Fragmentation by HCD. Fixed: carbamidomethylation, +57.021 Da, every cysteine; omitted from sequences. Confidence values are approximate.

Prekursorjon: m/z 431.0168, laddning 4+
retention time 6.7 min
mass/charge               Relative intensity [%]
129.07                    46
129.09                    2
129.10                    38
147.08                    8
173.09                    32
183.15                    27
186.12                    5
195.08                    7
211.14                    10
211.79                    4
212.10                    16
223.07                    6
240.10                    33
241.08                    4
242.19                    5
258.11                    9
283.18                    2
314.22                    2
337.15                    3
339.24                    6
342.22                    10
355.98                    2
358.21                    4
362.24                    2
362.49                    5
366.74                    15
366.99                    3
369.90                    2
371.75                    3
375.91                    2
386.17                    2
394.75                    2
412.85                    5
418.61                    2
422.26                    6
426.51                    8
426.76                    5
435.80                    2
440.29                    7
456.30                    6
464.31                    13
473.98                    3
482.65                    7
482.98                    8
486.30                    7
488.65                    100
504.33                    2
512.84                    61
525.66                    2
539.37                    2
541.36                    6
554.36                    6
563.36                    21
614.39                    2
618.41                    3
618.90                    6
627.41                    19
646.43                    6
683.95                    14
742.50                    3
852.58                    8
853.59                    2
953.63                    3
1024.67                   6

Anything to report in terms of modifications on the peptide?
No modifications to list.

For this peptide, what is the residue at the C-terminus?
G (glycine).

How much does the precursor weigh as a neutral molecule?
Computed: 1720.038 Da. Method: (m/z − 1.00728) × 4.

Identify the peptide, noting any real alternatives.
EQPLKTPGKKKKGKPG (high)

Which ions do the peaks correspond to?
488.65 -> y14³⁺, 512.84 -> y10²⁺, 240.10 -> b2-H2O, 173.09 -> y2, 183.15 -> internal PL-CO, 563.36 -> y11²⁺, 627.41 -> y12²⁺, 366.74 -> y14⁴⁺, 683.95 -> y13²⁺, 464.31 -> y9²⁺, 342.22 -> y10³⁺, 211.14 -> internal PL, 258.11 -> b2, 426.51 -> precursor-H2O⁴⁺, 486.30 -> y5, 440.29 -> internal PLKT, 339.24 -> internal PLK, 1024.67 -> y10, 554.36 -> y11-H2O²⁺, 456.30 -> y13³⁺, 242.19 -> internal LK, 426.76 -> precursor-NH3⁴⁺, 186.12 -> internal GK, 358.21 -> y4, 241.08 -> b2-NH3, 366.99 -> y14⁴⁺ 13C, 371.75 -> y7²⁺, 742.50 -> y7, 337.15 -> b3-H2O, 618.41 -> y12-H2O²⁺, 614.39 -> y6, 418.61 -> y12³⁺, 435.80 -> y8²⁺, 375.91 -> y11³⁺, 283.18 -> y3-H2O, 504.33 -> y10-NH3²⁺, 314.22 -> internal GKK, 539.37 -> internal PGKKK